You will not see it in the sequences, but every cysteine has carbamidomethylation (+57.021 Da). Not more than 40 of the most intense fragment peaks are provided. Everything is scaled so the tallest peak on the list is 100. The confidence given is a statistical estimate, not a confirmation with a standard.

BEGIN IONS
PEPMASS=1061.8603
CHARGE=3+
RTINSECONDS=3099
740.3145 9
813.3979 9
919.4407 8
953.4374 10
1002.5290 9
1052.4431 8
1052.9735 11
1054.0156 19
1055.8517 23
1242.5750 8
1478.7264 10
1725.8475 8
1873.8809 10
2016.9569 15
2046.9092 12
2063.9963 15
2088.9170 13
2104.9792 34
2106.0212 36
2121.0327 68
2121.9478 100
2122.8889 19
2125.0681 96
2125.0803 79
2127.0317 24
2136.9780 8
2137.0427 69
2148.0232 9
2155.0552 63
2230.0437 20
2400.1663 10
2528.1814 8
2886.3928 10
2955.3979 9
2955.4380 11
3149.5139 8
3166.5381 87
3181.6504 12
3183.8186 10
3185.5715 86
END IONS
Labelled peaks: none made
Proposed peptide: no reliable match

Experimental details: Source organism: Chryseobacterium nematophagum. Sample conditions: material: culture supernatant (secreted proteins); time: overnight culture; extract: TCA precipitation. Digestion protease: trypsin. Spectrometer: timsTOF HT.